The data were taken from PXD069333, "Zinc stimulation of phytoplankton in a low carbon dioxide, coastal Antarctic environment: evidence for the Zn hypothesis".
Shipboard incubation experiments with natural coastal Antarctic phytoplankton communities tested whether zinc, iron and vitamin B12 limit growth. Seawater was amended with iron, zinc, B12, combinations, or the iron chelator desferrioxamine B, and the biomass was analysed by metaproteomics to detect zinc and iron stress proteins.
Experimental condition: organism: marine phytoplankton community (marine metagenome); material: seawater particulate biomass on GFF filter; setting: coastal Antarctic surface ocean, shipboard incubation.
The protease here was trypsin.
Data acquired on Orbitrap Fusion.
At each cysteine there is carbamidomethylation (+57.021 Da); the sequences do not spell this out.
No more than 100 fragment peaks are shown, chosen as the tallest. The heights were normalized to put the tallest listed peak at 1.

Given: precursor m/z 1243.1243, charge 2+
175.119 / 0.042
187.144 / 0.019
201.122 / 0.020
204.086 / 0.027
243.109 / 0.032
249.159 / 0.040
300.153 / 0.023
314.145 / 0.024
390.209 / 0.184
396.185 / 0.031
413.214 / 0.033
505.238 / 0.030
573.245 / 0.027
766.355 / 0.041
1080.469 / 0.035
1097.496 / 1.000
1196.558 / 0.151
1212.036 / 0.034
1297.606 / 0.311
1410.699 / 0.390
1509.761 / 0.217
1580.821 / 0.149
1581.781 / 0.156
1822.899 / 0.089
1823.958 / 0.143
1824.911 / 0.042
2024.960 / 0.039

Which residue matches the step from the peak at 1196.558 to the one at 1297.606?
A difference of 101.048 is observed; it matches threonine (T), residue mass 101.048.

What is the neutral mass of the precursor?
A neutral mass of 2484.234 Da follows from (m/z − 1.00728) × 2.

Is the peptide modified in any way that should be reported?
No, none to report.

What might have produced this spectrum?
YLGETVNQAVITVPAYFNDSQR (confident)

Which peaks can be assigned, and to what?
1097.496 (y9), 1410.699 (y12), 1297.606 (y11), 1509.761 (y13), 390.209 (y3), 1196.558 (y10), 1580.821 (y14), 1822.899 (y16), 175.119 (y1), 766.355 (y6), 249.159 (a2), 1080.469 (y9-NH3), 413.214 (int VNQA), 243.109 (int NQ), 505.238 (y4), 314.145 (int NQA), 300.153 (int LGE), 201.122 (int TV)

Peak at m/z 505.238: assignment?
That peak, m/z 505.238, is y4: the last 4 residues (DSQR), charge 1+.

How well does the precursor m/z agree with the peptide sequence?
theoretical_mz=1243.1215; error=+2.2 ppm.

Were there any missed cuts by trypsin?
Missed sites: 0.